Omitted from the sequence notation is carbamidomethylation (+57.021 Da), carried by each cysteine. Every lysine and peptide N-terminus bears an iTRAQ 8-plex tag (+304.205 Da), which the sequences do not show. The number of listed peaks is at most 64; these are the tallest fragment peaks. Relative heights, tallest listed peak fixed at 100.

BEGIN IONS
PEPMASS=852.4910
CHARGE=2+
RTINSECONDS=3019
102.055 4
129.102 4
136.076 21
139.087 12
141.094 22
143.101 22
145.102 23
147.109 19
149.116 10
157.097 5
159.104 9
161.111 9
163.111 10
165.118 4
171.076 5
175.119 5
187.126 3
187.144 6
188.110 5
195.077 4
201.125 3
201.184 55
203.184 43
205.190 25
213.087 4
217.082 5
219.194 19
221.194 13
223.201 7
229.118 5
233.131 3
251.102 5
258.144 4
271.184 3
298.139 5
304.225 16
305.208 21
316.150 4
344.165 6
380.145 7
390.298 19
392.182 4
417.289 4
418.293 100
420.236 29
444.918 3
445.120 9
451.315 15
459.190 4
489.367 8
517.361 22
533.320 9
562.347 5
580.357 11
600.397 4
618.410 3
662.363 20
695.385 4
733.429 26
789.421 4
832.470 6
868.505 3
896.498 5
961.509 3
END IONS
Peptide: LVTDYLDEK [90%]
Theoretical neutral mass: 1702.9603 Da
Precursor error: +4.2 ppm
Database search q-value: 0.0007
Precursor neutral mass: 1702.967 Da
Order not fixed by the main ion series: none
Assigned peaks: 418.293 b1 | 733.429 b4 | 517.361 b2 | 305.208 tag ion | 136.076 imm(Y) | 390.298 a1 | 451.315 y1 | 580.357 y2 | 489.367 a2 | 380.145 int(TDY) | 562.347 y2-H2O | 298.139 int(VTD-H2O) | 896.498 b5 | 392.182 int(DYL) | 102.055 imm(E) | 695.385 y3 | 600.397 b3-H2O | 316.150 int(VTD) | 868.505 a5 | 618.410 b3

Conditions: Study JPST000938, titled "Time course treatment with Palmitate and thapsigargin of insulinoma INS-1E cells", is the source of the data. Source species: Rattus rattus. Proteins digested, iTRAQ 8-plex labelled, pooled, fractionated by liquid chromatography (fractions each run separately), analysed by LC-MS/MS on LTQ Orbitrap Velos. Sample details: material: INS-1E insulinoma cells; strain: INS-1E. The digesting enzyme was trypsin. Spectra were recorded on LTQ Orbitrap Velos using HCD fragmentation.